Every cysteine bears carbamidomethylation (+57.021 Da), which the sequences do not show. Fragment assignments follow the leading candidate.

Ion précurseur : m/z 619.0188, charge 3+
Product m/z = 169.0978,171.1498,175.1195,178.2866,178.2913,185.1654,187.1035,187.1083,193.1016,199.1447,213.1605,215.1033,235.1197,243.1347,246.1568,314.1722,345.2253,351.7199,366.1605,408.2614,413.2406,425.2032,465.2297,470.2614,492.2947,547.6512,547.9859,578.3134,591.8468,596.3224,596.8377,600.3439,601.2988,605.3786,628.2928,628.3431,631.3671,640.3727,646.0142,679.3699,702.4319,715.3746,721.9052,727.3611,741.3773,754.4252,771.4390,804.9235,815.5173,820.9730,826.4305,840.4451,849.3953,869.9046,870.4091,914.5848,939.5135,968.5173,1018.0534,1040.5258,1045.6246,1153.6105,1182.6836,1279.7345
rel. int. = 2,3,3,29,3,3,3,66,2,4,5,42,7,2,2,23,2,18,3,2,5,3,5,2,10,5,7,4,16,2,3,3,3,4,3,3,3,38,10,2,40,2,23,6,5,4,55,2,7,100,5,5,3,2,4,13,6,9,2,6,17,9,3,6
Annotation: {"y(2)": 246.1568, "y(3)": 345.2253, "y(4)": 492.2947, "y(5)": 605.3786, "y(6)": 702.4319, "y(6)^2": 351.7199, "y(7)": 815.5173, "y(7)^2": 408.2614, "y(8)": 914.5848, "y(9)": 1045.6246, "y(10)": 1182.6836, "y(10)^2": 591.8468, "y(11)": 1279.7345, "y(11)^2": 640.3727, "y(12)^2": 721.9052, "y(13)^2": 771.4390, "y(14)^2": 820.9730, "y(14)^3": 547.6512, "b(2)": 215.1033, "b(3)": 314.1722, "b(4)": 413.2406, "b(9)": 1040.5258, "b(10)": 1153.6105, "a(2)": 187.1083, "int(VV-CO)": 171.1498, "int(VI-CO)": 185.1654, "int(VV)": 199.1447, "int(VI)": 213.1605, "int(PH)": 235.1197, "int(PHM)": 366.1605, "int(PHMV)": 465.2297, "int(PHMVI)": 578.3134, "y(14)^3+i": 547.9859}
Putative peptide: DVVVYPHMVIPLFVGR(me) (confidence 0.80)
Measured neutral mass: 1854.035 Da

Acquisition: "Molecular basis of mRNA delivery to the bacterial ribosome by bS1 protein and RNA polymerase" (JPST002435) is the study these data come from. Sample organism: Escherichia coli. Experimental condition: fraction: peptide SEC fraction 8. The sample was digested using trypsin. The mass spectrometer used was Orbitrap Fusion Lumos, with HCD as the fragmentation method.